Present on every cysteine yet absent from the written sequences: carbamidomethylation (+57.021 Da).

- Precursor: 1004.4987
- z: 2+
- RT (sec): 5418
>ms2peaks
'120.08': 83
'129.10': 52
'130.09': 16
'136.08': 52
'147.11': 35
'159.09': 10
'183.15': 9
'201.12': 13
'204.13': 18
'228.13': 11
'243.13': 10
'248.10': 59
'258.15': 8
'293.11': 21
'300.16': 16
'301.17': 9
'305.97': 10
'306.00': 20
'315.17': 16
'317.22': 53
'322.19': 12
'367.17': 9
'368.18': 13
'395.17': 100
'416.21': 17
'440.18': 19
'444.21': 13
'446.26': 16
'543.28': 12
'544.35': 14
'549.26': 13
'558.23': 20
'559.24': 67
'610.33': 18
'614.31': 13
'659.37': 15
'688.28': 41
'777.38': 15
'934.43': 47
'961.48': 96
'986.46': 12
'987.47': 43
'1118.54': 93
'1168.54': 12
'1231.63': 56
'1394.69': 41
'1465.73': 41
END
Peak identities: 147.11 y1, 544.35 y5, 659.37 y6, 934.43 y8, 1118.54 y10, 1231.63 y11, 1394.69 y12, 1465.73 y13, 315.17 b4, 444.21 b5, 543.28 b6, 614.31 b7, 777.38 b8, 129.10 y1-H2O, 130.09 y1-NH3, 987.47 y9-H2O, 416.21 a5, 258.15 int(SGL), 300.16 int(GLE), 136.08 imm(Y)
Suggested sequence: GSGLEVAYILACDDAQVVK - 0.90
Chemical formula: C87H142N22O30S; Precursor mass error: -7.7 ppm; Bonds covered: 10 of 18; Neutral mass: 2006.983 Da; Stretches of unproven order: G1-L4, L10-A11, C12-D13, A15-V18

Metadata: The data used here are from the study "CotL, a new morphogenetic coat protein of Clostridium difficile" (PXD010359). The sample was prepared from Clostridioides difficile 630. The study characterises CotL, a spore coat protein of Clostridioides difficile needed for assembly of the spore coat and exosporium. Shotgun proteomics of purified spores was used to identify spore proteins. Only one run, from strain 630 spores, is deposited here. Proteins were subjected to digestion with trypsin. Tandem mass spectra were obtained on Q Exactive HF by means of HCD fragmentation.